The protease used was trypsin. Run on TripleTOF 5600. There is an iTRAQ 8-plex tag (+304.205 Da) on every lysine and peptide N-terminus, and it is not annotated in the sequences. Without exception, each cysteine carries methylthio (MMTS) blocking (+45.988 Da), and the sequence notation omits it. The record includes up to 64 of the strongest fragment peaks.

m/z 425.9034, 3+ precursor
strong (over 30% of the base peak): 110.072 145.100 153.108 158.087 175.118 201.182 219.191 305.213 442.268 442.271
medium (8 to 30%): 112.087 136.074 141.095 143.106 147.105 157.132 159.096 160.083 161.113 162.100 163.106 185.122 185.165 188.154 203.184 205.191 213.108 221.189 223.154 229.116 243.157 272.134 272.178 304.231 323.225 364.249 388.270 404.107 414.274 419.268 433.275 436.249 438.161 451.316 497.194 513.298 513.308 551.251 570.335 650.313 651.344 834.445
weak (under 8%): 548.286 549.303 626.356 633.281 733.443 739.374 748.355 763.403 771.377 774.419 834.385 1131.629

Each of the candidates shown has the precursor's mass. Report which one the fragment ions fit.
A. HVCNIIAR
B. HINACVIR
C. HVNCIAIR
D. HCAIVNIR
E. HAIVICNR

Choose E, HAIVICNR. The matched b and y ions number 3 for A, 3 for B, 3 for C, 3 for D and 8 for E.

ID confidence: near certain, 99%
Marked peaks: y1+ = 175.118, y3+ = 438.161, y4+ = 551.251, y5+ = 650.313, y6+ = 763.403, y7+ = 834.445, b1+ = 442.271, b2+ = 513.308, y2-NH3+ = 272.134, y5-NH3+ = 633.281, a1+ = 414.274, immonium H = 110.072, immonium R-NH3 = 112.087, tag ion = 305.213